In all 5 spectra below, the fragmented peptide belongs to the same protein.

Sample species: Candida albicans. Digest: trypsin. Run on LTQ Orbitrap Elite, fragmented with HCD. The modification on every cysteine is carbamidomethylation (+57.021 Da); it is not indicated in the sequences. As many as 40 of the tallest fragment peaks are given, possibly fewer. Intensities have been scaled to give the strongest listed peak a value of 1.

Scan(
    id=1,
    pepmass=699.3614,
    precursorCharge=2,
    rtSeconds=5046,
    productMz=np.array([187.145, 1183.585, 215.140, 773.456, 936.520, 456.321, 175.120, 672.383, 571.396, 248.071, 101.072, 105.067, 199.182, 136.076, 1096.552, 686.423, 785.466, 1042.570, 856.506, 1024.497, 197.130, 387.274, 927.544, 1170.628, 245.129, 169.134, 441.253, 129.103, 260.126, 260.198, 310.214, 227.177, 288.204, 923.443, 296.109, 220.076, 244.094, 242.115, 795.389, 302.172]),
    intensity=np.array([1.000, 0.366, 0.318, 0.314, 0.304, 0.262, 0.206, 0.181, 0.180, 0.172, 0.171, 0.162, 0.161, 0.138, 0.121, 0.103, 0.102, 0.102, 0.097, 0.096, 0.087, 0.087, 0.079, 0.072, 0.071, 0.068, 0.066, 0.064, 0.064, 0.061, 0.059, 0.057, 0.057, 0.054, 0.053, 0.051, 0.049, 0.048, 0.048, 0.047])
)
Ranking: {"TLSCYSDAIVLR": "firm, 99%"}
Peak assignments: 175.120 is y1; 288.204 is y2; 387.274 is y3; 571.396 is y5; 686.423 is y6; 773.456 is y7; 936.520 is y8; 1096.552 is y9; 1183.585 is y10; 215.140 is b2; 302.172 is b3; 197.130 is b2-H2O; 187.145 is a2; 220.076 is int(SC-CO); 248.071 is int(SC); 136.076 is Imm-Y
Likely also present: IIQDAAIGNVLNR (2+), giving 227.177 is b2; 672.383 is y6; 785.466 is y7; 856.506 is y8; 927.544 is y9; 1042.570 is y10; 1170.628 is y11

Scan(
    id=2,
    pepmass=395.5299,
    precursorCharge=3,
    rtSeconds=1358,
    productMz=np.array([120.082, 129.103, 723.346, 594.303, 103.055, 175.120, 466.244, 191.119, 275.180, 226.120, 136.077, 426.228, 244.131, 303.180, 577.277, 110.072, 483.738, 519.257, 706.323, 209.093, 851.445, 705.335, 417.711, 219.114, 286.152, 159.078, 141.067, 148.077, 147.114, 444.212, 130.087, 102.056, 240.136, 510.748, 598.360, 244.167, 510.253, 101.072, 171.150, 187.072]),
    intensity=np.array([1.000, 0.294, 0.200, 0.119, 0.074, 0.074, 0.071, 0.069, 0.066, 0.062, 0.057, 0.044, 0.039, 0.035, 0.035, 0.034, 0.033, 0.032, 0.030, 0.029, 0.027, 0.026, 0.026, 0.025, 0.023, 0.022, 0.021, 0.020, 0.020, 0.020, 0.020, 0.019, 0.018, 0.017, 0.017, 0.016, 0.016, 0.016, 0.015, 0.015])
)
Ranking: {"FADKEQYQR": "firm, 99%"}
Peak assignments: 175.120 is y1; 303.180 is y2; 466.244 is y3; 594.303 is y4; 723.346 is y5; 851.445 is y6; 426.228 is y6^2+; 483.738 is y7^2+; 519.257 is y8^2+; 219.114 is b2; 286.152 is y2-NH3; 577.277 is y4-NH3; 705.335 is y5-H2O; 706.323 is y5-NH3; 417.711 is y6-NH3^2+; 510.253 is y8-H2O^2+; 510.748 is y8-NH3^2+; 191.119 is a2; 159.078 is int(AD-CO); 187.072 is int(AD); 244.131 is int(DK); 444.212 is int(ADKE); 101.072 is Imm-Q; 102.056 is Imm-E; 120.082 is Imm-F; 136.077 is Imm-Y

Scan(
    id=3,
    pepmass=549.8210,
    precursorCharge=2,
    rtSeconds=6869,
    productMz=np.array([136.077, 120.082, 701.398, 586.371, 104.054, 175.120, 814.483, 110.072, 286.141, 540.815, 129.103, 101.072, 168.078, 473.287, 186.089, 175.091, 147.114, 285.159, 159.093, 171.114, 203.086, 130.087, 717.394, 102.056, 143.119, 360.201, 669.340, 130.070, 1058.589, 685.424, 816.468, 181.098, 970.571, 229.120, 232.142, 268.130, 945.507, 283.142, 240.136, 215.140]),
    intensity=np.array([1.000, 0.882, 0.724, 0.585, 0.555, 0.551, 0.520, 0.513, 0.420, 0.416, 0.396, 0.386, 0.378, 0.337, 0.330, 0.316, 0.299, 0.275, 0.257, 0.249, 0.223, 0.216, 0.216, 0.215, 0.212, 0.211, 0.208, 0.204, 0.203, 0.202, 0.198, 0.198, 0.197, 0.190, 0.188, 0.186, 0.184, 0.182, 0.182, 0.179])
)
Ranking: {"QGVLDLLQGR": "firm, 99%"}
Peak assignments: 175.120 is y1; 232.142 is y2; 360.201 is y3; 473.287 is y4; 586.371 is y5; 701.398 is y6; 814.483 is y7; 970.571 is y9; 186.089 is b2; 285.159 is b3; 168.078 is b2-H2O; 268.130 is b3-NH3; 101.072 is a1; 540.815 is precursor-H2O^2+

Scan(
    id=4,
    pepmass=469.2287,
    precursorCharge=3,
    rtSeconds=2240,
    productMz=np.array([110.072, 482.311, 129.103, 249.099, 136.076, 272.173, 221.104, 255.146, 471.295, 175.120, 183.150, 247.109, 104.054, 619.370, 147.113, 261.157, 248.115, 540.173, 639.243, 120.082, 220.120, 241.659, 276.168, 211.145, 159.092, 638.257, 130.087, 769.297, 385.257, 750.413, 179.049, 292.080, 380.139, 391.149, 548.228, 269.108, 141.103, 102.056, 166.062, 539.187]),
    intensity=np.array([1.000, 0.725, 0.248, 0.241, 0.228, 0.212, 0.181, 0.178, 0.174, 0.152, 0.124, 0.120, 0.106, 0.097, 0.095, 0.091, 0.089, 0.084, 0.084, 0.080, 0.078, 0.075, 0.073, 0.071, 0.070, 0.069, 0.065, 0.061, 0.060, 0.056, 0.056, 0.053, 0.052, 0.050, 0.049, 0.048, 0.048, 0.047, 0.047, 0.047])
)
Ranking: {"QHMCVMHPLPR": "firm, 99%"}
Peak assignments: 175.120 is y1; 272.173 is y2; 385.257 is y3; 482.311 is y4; 241.659 is y4^2+; 619.370 is y5; 750.413 is y6; 255.146 is y2-NH3; 248.115 is b2-H2O; 249.099 is b2-NH3; 380.139 is b3-NH3; 539.187 is b4-H2O; 540.173 is b4-NH3; 638.257 is b5-H2O; 639.243 is b5-NH3; 769.297 is b6-H2O; 183.150 is int(PL-CO); 211.145 is int(PL); 269.108 is int(HM); 292.080 is int(MC); 391.149 is int(MCV); 104.054 is Imm-M; 110.072 is Imm-H

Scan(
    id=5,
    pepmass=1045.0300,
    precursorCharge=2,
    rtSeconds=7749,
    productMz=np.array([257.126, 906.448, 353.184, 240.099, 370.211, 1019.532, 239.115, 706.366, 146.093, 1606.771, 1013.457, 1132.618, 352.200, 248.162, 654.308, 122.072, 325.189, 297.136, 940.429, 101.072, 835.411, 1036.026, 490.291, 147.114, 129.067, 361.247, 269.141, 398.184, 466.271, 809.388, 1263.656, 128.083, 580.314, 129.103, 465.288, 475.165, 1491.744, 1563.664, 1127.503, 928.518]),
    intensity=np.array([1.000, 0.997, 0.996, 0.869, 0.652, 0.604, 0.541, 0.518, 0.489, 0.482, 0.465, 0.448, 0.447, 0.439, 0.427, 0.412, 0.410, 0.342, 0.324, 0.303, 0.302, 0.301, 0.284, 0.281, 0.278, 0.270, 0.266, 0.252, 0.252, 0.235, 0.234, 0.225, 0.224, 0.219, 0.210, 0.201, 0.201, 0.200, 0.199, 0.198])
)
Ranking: {"QQLIDNNMLIAESEELTK": "firm, 99%"}
Peak assignments: 147.114 is y1; 248.162 is y2; 361.247 is y3; 490.291 is y4; 706.366 is y6; 835.411 is y7; 906.448 is y8; 1019.532 is y9; 1132.618 is y10; 1263.656 is y11; 1491.744 is y13; 1606.771 is y14; 257.126 is b2; 370.211 is b3; 129.103 is y1-H2O; 239.115 is b2-H2O; 240.099 is b2-NH3; 352.200 is b3-H2O; 353.184 is b3-NH3; 465.288 is b4-H2O; 466.271 is b4-NH3; 580.314 is b5-H2O; 809.388 is b7-NH3; 940.429 is b8-NH3; 101.072 is a1; 1036.026 is precursor-H2O^2+; 475.165 is int(DNNM)

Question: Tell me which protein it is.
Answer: Pyrimidine-specific carbamoyl phosphate synthase-aspartate carbamoyl transferase (URA2, A0A1D8PTD1).